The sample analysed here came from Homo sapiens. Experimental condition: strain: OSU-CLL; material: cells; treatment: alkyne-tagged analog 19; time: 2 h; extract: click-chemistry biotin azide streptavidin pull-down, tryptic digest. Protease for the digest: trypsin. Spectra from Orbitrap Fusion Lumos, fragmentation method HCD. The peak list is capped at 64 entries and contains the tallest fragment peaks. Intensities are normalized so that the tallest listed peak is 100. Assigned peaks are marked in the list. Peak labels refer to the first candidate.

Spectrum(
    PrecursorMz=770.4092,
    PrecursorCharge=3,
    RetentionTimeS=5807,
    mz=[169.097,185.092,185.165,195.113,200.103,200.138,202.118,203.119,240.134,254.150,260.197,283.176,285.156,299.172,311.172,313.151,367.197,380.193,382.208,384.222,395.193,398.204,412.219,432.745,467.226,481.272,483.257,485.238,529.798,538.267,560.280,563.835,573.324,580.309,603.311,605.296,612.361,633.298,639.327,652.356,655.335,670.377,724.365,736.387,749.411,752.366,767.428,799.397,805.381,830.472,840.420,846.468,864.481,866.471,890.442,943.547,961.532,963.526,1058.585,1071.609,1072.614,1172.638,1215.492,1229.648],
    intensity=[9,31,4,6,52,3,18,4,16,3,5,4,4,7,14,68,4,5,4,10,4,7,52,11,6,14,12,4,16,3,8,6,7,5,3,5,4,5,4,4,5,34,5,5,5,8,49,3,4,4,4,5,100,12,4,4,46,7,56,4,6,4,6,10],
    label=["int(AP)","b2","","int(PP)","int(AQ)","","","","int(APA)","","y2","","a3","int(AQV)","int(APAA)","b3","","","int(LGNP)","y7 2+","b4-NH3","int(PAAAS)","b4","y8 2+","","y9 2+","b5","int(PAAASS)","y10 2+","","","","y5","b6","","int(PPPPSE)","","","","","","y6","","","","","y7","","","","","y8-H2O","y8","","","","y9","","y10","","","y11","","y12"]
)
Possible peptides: {"[Acetyl]-AAQVAPAAASSLGNPPPPPPSELK": "very high, 99%"}
Molecular formula: C103H165N27O33 | Theoretical neutral mass: 2308.2063 Da | Mass error: -0.2 ppm | Matched intensity: 79% | Bond coverage: 14 of 23 | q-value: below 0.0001 | Source protein: AT-rich interactive domain-containing protein 1A (ARID1A, O14497) | Observed mass: 2308.206 Da | Residues whose order the peaks leave open: A1-A2, A7-L12, P20-E22, L23-K24